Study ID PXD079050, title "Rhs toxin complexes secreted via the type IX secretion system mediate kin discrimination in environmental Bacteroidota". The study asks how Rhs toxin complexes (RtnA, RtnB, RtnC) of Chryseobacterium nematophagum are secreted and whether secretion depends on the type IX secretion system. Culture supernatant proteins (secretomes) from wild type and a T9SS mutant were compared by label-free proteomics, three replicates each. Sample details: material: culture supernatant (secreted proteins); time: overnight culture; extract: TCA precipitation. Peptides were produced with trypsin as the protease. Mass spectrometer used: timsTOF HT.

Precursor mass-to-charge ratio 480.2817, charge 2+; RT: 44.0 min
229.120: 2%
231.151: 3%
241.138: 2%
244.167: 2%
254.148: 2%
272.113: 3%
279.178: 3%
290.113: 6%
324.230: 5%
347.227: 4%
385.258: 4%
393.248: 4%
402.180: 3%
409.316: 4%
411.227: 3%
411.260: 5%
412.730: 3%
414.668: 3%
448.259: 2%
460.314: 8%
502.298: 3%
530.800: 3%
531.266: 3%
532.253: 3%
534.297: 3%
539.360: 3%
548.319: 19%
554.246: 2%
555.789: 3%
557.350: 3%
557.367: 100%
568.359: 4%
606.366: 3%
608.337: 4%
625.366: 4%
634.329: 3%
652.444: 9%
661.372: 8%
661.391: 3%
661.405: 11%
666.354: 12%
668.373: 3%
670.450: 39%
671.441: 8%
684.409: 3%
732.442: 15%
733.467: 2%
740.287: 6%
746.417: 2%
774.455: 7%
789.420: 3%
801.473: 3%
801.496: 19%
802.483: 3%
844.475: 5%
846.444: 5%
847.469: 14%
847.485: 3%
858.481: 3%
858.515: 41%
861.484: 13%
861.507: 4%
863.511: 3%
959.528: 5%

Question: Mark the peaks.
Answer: 290.113 [b3], 324.230 [internal LPL], 347.227 [y3], 411.260 [internal PLLS], 460.314 [y4], 539.360 [y5-H2O], 557.367 [y5], 652.444 [y6-H2O], 670.450 [y6], 801.496 [y7], 858.515 [y8]

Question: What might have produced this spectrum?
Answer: TGMLPLLSK - 0.99

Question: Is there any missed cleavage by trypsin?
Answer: No missed sites.